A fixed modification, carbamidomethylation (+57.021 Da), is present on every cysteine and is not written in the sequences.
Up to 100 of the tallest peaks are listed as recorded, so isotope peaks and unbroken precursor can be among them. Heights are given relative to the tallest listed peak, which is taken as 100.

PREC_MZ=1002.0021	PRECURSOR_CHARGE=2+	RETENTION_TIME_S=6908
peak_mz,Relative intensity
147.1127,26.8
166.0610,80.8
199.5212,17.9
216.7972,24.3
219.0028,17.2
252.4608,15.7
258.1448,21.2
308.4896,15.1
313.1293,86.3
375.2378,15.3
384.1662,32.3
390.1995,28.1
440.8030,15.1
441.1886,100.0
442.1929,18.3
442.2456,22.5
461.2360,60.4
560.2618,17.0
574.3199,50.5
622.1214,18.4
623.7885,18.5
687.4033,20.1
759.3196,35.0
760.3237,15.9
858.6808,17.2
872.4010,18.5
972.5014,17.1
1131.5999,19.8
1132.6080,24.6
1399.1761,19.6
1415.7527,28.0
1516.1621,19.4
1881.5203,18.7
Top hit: [+27.9949]-HFAGFGNISTNAAIIANEK (strong, 90%)
Modified residues: formylation on the N-terminus
Chemical formula: C89H135N25O28
Monoisotopic mass: 2001.9908 Da
Source protein: Ba1 globin, like (HBE1, A0A671UR14)
Position in protein: 66-84
Taxon: Sparus aurata
Stretches of unproven order: G6-N7, S9-A13, N17-E18
Peak assignments:
y1+ 147.1127
b1+ 166.0610
y2-H2O+ 258.1448
b2+ 313.1293
b3+ 384.1662
y3+ 390.1995
b4+ 441.1886
b4+ iso1 442.1929
y4+ 461.2360
y5+ 574.3199
y6+ 687.4033
b7+ 759.3196
b7+ iso1 760.3237
b8+ 872.4010
y11+ 1131.5999
y11+ iso1 1132.6080
y14+ 1415.7527

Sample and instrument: Taxonomy: Sparus aurata. Conditions of this sample: material: liver; trial: net handling; time: 45 days. Proteins were proteolysed with trypsin. The data come from Q Exactive.